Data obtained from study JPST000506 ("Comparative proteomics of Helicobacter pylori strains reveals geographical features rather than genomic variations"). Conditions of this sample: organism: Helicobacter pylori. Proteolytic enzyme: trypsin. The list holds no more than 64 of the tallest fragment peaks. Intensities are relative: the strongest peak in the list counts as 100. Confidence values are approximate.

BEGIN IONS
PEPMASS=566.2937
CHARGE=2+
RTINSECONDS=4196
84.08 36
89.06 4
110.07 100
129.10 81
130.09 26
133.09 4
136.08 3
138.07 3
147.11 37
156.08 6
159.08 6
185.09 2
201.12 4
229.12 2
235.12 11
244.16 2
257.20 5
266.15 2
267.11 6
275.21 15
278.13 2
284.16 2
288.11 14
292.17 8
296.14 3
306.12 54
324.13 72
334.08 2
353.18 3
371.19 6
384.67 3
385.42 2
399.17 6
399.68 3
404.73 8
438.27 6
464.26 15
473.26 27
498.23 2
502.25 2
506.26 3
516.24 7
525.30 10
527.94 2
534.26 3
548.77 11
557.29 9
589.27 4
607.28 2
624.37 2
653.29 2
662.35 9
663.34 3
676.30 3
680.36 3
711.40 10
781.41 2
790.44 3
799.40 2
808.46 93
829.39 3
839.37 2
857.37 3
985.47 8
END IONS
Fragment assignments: 147.11 is y1; 275.21 is y2; 438.27 is y3; 525.30 is y4; 624.37 is y5; 711.40 is y6; 808.46 is y7; 404.73 is y7++; 473.26 is y8++; 324.13 is b3; 607.28 is b6; 857.37 is b8; 985.47 is b9; 129.10 is y1-H2O; 130.09 is y1-NH3; 257.20 is y2-H2O; 790.44 is y7-H2O; 464.26 is y8-H2O++; 306.12 is b3-H2O; 589.27 is b6-H2O; 676.30 is b7-H2O; 839.37 is b8-H2O; 159.08 is a2; 296.14 is a3; 829.39 is a8; 557.29 is parent-H2O++; 185.09 is internal PS; 235.12 is internal HP; 267.11 is internal EH; 292.17 is internal YK; 371.19 is internal PSVS; 534.26 is internal PSVSY; 662.35 is internal PSVSYK; 84.08 is imm. K-NH3; 110.07 is imm. H; 136.08 is imm. Y
Best hit: GEHPSVSYKK (0.99)
Molecular formula: C50H78N14O16 | Monoisotopic mass: 1130.5720 Da | Mass error: +0.7 ppm | Share of listed intensity explained: 87% | Cleavages seen: 8 of 9 | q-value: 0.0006 | Taxon: Helicobacter pylori | Stretches of unproven order: G1-E2